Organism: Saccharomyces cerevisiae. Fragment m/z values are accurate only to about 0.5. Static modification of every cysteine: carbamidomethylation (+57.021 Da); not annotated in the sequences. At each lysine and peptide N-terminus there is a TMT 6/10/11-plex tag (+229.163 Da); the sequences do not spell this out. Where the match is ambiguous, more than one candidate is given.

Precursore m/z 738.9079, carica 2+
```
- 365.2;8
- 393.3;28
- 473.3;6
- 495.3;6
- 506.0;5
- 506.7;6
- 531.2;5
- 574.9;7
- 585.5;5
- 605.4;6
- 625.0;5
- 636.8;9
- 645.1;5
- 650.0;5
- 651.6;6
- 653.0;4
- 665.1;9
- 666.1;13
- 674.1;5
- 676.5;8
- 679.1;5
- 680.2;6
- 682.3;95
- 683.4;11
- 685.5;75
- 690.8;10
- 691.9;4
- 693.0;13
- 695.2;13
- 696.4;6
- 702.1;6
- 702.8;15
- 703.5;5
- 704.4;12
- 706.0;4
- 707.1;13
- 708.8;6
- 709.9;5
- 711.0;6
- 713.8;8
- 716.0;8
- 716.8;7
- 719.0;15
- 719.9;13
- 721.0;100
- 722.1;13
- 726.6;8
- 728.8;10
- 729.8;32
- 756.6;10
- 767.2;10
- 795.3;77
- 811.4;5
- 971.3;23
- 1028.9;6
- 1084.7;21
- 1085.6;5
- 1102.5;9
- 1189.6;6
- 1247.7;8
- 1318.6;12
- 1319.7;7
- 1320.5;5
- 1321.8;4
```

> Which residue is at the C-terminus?
Residue: arginine (R).

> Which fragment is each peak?
682.3 = y6 | 811.4 = y7 | 1084.7 = y9 | 393.3 = b1 | 666.1 = b3 | 795.3 = b4 | 1102.5 = b7 | 1189.6 = b8 | 365.2 = a1 | 767.2 = a4 | 971.3 = y8 or b6-H2O | 729.8 = precursor-H2O^2+ | 683.4 = y6 M+1 | 1085.6 = y9 M+1

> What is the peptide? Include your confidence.
#1 YICEPPLSLR [secure]

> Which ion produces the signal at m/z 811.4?
That peak, m/z 811.4, is y7: the last 7 residues (EPPLSLR), charge 1+.

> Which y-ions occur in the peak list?
y6, y7 and y9.

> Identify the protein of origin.
Uncharacterized ABC transporter ATP-binding protein YDR061W (YDR061W, Q12298), residues 60 to 69.

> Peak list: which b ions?
b1, b3, b4, b7 and b8.